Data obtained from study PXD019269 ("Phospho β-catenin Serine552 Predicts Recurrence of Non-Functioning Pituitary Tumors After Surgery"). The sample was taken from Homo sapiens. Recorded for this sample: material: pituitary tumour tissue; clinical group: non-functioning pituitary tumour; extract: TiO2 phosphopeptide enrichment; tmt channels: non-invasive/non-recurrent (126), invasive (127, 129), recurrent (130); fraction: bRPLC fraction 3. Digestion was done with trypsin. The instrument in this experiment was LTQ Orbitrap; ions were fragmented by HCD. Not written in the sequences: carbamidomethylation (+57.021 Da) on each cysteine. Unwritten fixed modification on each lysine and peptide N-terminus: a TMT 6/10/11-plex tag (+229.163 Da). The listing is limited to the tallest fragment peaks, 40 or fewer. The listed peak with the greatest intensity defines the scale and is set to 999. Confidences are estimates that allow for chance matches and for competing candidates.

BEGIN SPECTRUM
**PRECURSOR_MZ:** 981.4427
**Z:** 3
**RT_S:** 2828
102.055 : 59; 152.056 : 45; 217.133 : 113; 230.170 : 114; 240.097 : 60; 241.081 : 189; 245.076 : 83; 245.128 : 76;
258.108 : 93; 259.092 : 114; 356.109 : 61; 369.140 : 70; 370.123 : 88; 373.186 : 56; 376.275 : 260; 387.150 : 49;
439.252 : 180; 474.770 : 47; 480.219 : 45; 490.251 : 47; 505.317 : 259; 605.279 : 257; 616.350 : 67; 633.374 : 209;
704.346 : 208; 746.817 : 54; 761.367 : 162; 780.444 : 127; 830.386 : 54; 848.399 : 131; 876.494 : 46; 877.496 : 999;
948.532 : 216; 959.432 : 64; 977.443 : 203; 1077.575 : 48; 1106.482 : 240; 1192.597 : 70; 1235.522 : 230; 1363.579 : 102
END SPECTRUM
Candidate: MEDVGSEEEQEEEDEAPFQEK (very high, 99%)
Elemental formula: C117[13C]8H190N26[15N]2O51S | Precursor error: -0.1 ppm | Matched intensity: 94% | Cleavages seen: 17 of 20 | Taxon: Homo sapiens | Specificity: one end was not made by the enzyme
Peak identities: 102.06 E immonium, 217.13 int(PF-CO), 230.17 whole tag, 240.10 int(EQ-H2O), 241.08 int(EE-H2O), 245.08 int(ED), 245.13 int(PF), 258.11 int(EQ), 259.09 int(EE), 369.14 int(EEQ-H2O), 373.19 int(PFQ), 376.28 y(1), 387.15 int(EEQ), 439.25 y(5)^2+, 474.77 y(6)^2+, 490.25 b(2), 505.32 y(2), 605.28 b(3), 616.35 y(3)-NH3, 633.37 y(3), 704.35 b(4), 761.37 b(5), 780.44 y(4), 830.39 b(6)-H2O, 848.40 b(6), 877.50 y(5), 948.53 y(6), 959.43 b(7)-H2O, 977.44 b(7), 1077.58 y(7), 1106.48 b(8), 1192.60 y(8), 1235.52 b(9), 1363.58 b(10)